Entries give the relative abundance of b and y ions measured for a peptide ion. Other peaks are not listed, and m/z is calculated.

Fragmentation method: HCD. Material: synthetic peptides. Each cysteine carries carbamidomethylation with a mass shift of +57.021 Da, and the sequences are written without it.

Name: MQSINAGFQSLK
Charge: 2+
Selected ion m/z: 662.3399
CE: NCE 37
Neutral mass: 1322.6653
# Product m/z	Intensity	assignment
147.113	234	y1+
260.106	1000	b2+
260.197	129	y2+
347.138	477	b3+
347.229	414	y3+
475.287	297	y4+
574.265	12	b5+
622.356	199	y5+
645.302	14	b6+
679.377	527	y6+
702.324	19	b7+
750.414	413	y7+
864.457	667	y8+
977.541	185	y9+
1064.573	582	y10+
1192.632	23	y11+
END

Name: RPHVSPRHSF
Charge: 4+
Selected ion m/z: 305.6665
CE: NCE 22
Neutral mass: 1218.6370
# Product m/z	Intensity	assignment
166.086	232	y1+
196.114	109	b3++
245.648	53	b4++
253.118	151	y2+
254.161	1000	b2+
277.496	25	b7+++
289.164	111	b5++
322.169	43	y5++
322.835	699	y8+++
352.193	221	b9+++
365.685	83	y6++
391.220	249	b3+
415.219	106	y7++
415.741	199	b7++
483.749	54	y8++
484.270	160	b8++
490.288	21	b4+
577.320	56	b5+
643.331	83	y5+
730.363	69	y6+
END

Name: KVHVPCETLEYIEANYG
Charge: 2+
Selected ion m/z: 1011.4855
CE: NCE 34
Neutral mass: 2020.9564
# Product m/z	Intensity	assignment
228.171	44	b2+
239.103	460	y2+
353.146	82	y3+
365.230	204	b3+
464.298	1000	b4+
476.239	152	b8++
532.781	211	b9++
597.303	979	b10++
678.834	662	b11++
721.381	129	b6+
735.376	169	b12++
799.898	167	b13++
829.373	55	y7+
835.416	109	b14++
850.424	162	b7+
951.472	118	b8+
1064.556	110	b9+
1193.598	456	b10+
1356.662	240	b11+
1469.746	71	b12+
END

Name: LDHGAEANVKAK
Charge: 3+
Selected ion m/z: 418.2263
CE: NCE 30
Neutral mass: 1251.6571
# Product m/z	Intensity	assignment
147.113	1000	y1+
218.150	487	y2+
315.700	418	y6++
346.245	798	y3+
444.251	355	y9++
445.313	746	y4+
494.236	554	b5+
559.356	636	y5+
623.278	764	b6+
630.393	422	y6+
694.315	299	b7+
END

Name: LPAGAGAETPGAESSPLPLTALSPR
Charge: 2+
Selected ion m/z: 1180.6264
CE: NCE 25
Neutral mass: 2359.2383
# Product m/z	Intensity	assignment
175.119	37	y1+
211.144	52	b2+
272.172	263	y2+
282.181	32	b3+
339.203	26	b4+
359.204	286	y3+
410.240	164	b5+
467.261	100	b6+
472.288	87	y4+
538.298	230	b7+
543.325	100	y5+
644.373	112	y6+
667.341	485	b8+
757.457	26	y7+
768.389	1000	b9+
796.936	127	y16++
847.460	101	y17++
854.509	456	y8+
865.441	34	b10+
922.463	39	b11+
976.010	47	y20++
993.500	109	b12+
1011.529	31	y21++
1040.039	99	y22++
1064.646	321	y10+
1075.558	39	y23++
1122.543	127	b13+
1124.084	202	y24++
1151.678	151	y11+
1209.575	54	b14+
1238.710	196	y12+
1296.607	90	b15+
1367.753	148	y13+
1438.790	29	y14+
1495.812	88	y15+
1506.743	107	b17+
1592.864	985	y16+
1693.912	204	y17+
1716.880	31	b19+
1822.954	72	y18+
1888.965	26	b21+
1951.013	52	y20+
END

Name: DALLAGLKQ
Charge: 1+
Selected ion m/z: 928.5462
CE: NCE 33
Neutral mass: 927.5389
# Product m/z	Intensity	assignment
147.076	119	y1+
187.071	198	b2+
275.171	731	y2+
300.155	1000	b3+
388.255	121	y3+
413.239	313	b4+
445.277	314	y4+
484.277	118	b5+
516.314	299	y5+
541.298	532	b6+
629.398	136	y6+
654.382	98	b7+
742.482	47	y7+
782.477	20	b8+
813.519	40	y8+
END

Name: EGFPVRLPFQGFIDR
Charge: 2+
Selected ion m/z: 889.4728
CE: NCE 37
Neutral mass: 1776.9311
# Product m/z	Intensity	assignment
175.119	1000	y1+
187.071	145	b2+
290.146	69	y2+
334.140	92	b3+
403.230	31	y3+
431.193	40	b4+
448.753	9	b8++
522.287	10	b9++
530.261	11	b5+
546.795	10	y9++
550.298	35	y4+
607.320	107	y5+
614.827	31	b11++
624.846	43	y10++
686.362	209	b6+
722.907	135	y12++
735.378	66	y6+
796.441	13	y13++
799.446	114	b7+
824.952	495	y14++
882.447	50	y7+
979.500	887	y8+
1043.567	78	b9+
1092.584	325	y9+
1171.626	69	b10+
1228.647	118	b11+
1375.716	80	b12+
1603.827	152	b14+
END

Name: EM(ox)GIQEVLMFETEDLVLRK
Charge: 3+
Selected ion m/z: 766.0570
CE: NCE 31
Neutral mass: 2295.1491
# Product m/z	Intensity	assignment
147.113	219	y1+
277.085	288	b2+
303.214	208	y2+
334.107	138	b3+
416.298	302	y3+
487.287	190	y8++
515.366	246	y4+
551.809	116	y9++
625.343	330	y10++
628.450	414	y5+
690.863	457	y11++
704.292	131	b6+
743.477	352	y6+
747.405	553	y12++
796.939	320	y13++
803.360	132	b7+
861.461	508	y14++
872.520	317	y7+
925.490	1000	y15++
973.568	640	y8+
982.032	93	y16++
1010.543	464	y17++
1102.610	595	y9+
1249.679	910	y10+
1380.719	475	y11+
1493.803	327	y12+
END

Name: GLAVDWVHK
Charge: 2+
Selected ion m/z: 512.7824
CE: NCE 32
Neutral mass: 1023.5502
# Product m/z	Intensity	assignment
147.113	699	y1+
171.113	1000	b2+
242.150	633	b3+
284.172	645	y2+
383.240	170	y3+
427.730	291	y7++
569.319	282	y4+
684.346	826	y5+
783.415	431	y6+
854.452	733	y7+
END

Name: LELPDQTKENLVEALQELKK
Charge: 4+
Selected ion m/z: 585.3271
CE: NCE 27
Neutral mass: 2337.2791
# Product m/z	Intensity	assignment
147.113	80	y1+
243.134	493	b2+
356.218	104	b3+
661.697	932	y17+++
699.391	1000	y18+++
742.406	218	y19+++
958.557	150	y8+
992.042	57	y17++
END

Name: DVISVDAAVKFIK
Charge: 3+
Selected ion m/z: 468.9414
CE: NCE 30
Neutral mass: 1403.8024
# Product m/z	Intensity	assignment
147.113	351	y1+
215.103	813	b2+
388.755	198	y7++
407.265	185	y3+
415.219	118	b4+
446.269	294	y8++
495.803	365	y9++
535.360	257	y4+
539.319	887	y10++
595.861	514	y11++
634.429	156	y5+
705.466	241	y6+
776.503	405	y7+
891.530	1000	y8+
990.598	267	y9+
1077.630	299	y10+
END